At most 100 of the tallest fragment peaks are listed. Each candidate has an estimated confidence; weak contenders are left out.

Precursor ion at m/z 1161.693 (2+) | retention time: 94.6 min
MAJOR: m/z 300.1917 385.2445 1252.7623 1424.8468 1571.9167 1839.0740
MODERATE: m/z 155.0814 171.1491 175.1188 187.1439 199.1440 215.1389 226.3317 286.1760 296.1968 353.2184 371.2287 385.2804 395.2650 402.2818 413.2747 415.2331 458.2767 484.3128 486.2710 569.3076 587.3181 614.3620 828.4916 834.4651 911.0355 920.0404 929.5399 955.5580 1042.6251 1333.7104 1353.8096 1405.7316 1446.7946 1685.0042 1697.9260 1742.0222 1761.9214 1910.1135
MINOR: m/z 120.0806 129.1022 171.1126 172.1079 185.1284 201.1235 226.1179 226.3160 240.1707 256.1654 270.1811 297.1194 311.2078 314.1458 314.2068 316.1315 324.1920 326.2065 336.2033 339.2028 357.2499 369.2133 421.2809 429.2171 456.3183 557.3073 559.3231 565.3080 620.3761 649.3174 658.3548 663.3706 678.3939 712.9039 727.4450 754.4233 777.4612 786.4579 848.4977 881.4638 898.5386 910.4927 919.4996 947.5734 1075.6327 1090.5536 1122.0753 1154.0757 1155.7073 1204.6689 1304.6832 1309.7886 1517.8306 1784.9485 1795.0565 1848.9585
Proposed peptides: {"VVTIAPGLFATPLLTTLPDKVR": "high, 99%"}
PTMs: none
Elemental formula: C109H184N26O29
Intensity explained: 74%
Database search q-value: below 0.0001
Protein's organism: Rattus norvegicus
Residues the ladder does not order: P18-D19, K20-V21
Annotation: 175.1188 (y1) | 402.2818 (y3) | 614.3620 (y5) | 727.4450 (y6) | 828.4916 (y7) | 929.5399 (y8) | 1042.6251 (y9) | 1155.7073 (y10) | 1252.7623 (y11) | 1353.8096 (y12) | 1424.8468 (y13) | 1571.9167 (y14) | 786.4579 (y14++) | 1685.0042 (y15) | 1742.0222 (y16) | 1839.0740 (y17) | 920.0404 (y17++) | 1910.1135 (y18) | 955.5580 (y18++) | 199.1440 (b2) | 300.1917 (b3) | 413.2747 (b4) | 484.3128 (b5) | 898.5386 (b9) | 777.4612 (y14-H2O++) | 911.0355 (y17-H2O++) | 395.2650 (b4-H2O) | 620.3761 (b7-H2O) | 171.1491 (a2) | 385.2804 (a4) | 456.3183 (a5) | 155.0814 (int(PG)) | 171.1126 (int(GL)) | 185.1284 (int(IA)) | 187.1439 (int(TI-CO)) | 201.1235 (int(VT)) | 215.1389 (int(TI)) | 226.1179 (int(APG)) | 286.1760 (int(TIA)) | 296.1968 (int(VTI-H2O)) | 314.2068 (int(VTI)) | 339.2028 (int(IAPG)) | 385.2445 (int(VTIA)) | 415.2331 (int(PGLF)) | 486.2710 (int(PGLFA)) | 587.3181 (int(PGLFAT)) | 120.0806 (F immonium)

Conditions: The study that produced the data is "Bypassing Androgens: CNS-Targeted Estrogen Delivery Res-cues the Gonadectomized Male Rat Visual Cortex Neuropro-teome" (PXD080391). The sample comes from Rattus norvegicus. Recorded for this sample: strain: Brown Norway; material: visual cortex; treatment: orchiectomy. Protease: trypsin. Spectra were acquired on Orbitrap Exploris 480.